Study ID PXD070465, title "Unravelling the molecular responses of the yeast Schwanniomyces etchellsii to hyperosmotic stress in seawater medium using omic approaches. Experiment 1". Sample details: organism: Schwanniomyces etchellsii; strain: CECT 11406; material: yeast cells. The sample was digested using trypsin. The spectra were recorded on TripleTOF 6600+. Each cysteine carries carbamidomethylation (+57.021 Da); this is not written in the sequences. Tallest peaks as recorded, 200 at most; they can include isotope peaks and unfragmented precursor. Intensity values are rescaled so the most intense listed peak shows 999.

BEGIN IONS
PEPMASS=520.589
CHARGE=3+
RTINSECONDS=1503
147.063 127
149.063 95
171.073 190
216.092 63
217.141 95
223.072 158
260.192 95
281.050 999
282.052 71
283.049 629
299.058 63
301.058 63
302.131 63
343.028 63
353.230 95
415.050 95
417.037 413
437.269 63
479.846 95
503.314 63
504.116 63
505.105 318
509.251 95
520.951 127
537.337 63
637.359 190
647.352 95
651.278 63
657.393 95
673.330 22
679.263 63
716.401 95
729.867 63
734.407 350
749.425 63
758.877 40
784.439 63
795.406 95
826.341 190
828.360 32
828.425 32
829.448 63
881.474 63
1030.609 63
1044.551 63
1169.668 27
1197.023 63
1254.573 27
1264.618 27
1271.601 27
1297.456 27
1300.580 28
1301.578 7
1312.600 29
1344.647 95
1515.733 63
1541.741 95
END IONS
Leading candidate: TNYHYFPTFELK - 0.99
Modifications: none
Monoisotopic mass: 1558.7456 Da
Matched intensity: 19%
Order not fixed by the main ion series: Y3-H4, T8-E10, L11-K12
Ions assigned: 734.407: y6, 637.359: y5, 826.341: b6, 260.192: y2, 716.401: y6-H2O, 1344.647: y10, 729.867: y11^2+, 881.474: y7, 1044.551: y8, 1300.580: b10, 1301.578: b10 isotope